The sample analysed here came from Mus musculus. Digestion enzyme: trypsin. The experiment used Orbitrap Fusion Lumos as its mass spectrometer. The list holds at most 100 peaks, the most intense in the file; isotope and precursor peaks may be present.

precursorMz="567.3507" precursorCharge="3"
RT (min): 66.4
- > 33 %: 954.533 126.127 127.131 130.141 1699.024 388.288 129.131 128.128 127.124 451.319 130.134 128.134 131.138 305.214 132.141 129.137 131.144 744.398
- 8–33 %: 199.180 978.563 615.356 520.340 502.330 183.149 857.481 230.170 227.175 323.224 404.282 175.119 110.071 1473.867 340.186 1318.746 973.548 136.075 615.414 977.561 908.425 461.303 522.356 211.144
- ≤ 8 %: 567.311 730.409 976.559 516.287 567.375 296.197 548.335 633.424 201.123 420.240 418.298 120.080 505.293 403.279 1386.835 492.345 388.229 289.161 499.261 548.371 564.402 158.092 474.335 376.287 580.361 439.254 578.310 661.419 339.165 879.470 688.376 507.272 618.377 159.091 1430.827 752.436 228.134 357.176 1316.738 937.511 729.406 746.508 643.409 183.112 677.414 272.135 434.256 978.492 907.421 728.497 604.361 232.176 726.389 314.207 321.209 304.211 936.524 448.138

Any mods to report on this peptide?
Affirmative: a TMTpro tag on K4.

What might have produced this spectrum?
ILSK(tmtpro)PIEVQVGGR (confident, 99%)

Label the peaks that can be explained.
y9 = 954.533; reporter = 126.127; reporter = 127.131; reporter = 130.141; reporter = 129.131; reporter = 128.128; reporter = 127.124; reporter = 130.134; reporter = 128.134; reporter = 131.138; cleaved tag = 305.214; reporter = 132.141; reporter = 129.137; reporter = 131.144; y7 = 744.398; a2 = 199.180; y6 = 615.356; y8 = 857.481; b2 = 227.175; y1 = 175.119; y11 = 1473.867; int. PIE = 340.186; int. LSK(tmtpro)-H2O = 615.414; int. PIEVQ = 567.311; y5 = 516.287; b3-H2O = 296.197; int. LSK(tmtpro) = 633.424; y8-H2O++ = 420.240; y10 = 1386.835; y4 = 388.229; y3 = 289.161; y5-NH3 = 499.261; y1-NH3 = 158.092; int. PIEV = 439.254; int. EVQ-H2O = 339.165; int. EVQ = 357.176; y9-NH3 = 937.511; b4 = 746.508; y3-NH3 = 272.135; b4-H2O = 728.497; y7-H2O = 726.389; b3 = 314.207; y9-H2O = 936.524